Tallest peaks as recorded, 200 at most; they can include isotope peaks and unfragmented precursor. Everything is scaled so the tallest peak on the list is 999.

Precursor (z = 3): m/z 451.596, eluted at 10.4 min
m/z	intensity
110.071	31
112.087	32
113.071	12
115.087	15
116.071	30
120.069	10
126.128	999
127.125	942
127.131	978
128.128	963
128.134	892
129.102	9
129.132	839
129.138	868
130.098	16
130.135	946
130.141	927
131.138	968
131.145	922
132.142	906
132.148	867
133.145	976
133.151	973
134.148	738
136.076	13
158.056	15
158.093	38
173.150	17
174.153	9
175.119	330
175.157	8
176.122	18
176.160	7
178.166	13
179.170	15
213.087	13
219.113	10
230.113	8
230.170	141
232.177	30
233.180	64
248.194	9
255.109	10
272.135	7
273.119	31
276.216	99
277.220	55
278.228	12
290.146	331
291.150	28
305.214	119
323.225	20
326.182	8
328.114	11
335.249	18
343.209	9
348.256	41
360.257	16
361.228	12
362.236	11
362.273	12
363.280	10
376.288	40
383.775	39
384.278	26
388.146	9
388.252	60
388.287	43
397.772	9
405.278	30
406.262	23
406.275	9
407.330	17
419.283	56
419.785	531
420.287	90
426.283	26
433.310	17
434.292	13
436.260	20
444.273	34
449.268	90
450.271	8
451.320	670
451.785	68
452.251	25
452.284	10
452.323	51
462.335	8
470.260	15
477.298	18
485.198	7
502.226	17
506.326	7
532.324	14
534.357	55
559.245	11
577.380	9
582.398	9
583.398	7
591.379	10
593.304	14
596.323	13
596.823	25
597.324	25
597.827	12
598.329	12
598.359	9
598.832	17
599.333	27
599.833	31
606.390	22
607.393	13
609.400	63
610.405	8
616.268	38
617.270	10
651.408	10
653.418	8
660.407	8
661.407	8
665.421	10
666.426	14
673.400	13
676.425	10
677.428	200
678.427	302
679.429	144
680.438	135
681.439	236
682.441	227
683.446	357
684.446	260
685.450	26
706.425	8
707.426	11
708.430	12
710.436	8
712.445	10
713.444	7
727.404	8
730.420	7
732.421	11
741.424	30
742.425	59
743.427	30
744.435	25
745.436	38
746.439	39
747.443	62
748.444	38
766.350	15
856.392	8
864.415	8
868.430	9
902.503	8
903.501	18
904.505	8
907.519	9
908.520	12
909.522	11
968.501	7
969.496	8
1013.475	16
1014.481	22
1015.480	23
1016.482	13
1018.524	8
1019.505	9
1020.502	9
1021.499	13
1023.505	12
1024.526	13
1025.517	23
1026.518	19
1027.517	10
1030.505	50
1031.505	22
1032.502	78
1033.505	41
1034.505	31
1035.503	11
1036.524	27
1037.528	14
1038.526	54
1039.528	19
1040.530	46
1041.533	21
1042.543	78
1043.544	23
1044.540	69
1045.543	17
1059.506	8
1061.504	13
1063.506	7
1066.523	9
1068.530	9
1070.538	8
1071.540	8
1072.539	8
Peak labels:
175.119: y1 +R
290.146: y2 +D
502.226: y4 +PD
559.245: y5 +G
616.268: y6 +G
397.772: b2++ +(+304.21)-K(+304.21)G
426.283: b3++ +G
532.324: b5++ +PD
158.093: y1-NH3
272.135: y2-H2O
273.119: y2-NH3
388.146: y3-NH3
485.198: y4-NH3
112.087: imm(R-NH3)
305.214: cleaved tag
126.128: reporter ion
127.125: reporter ion
127.131: reporter ion
128.128: reporter ion
128.134: reporter ion
129.132: reporter ion
129.138: reporter ion
130.135: reporter ion
130.141: reporter ion
131.138: reporter ion
131.145: reporter ion
132.142: reporter ion
132.148: reporter ion
133.145: reporter ion
133.151: reporter ion
134.148: reporter ion
176.122: y1 isotope
291.150: y2 isotope
617.270: y6 isotope
Peptide call: (+304.21)-K(+304.21)GGPDDR
Est. probability: 0.99
Modified residues: a TMTpro tag on the N-terminus and a TMTpro tag on K1
Theoretical neutral mass: 1351.7705 Da
Explained intensity: 71%
Bonds covered: 5 of 6
Precursor neutral mass: 1351.766 Da
Order taken from the database: P4-D5

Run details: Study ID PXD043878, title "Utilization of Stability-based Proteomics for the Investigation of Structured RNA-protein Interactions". Source organism: Homo sapiens. Recorded for this sample: strain: LNCaP; material: nuclear lysate. Protein digestion was performed with trypsin. The fragmentation method was HCD, and the measurements were made on Orbitrap Exploris 480.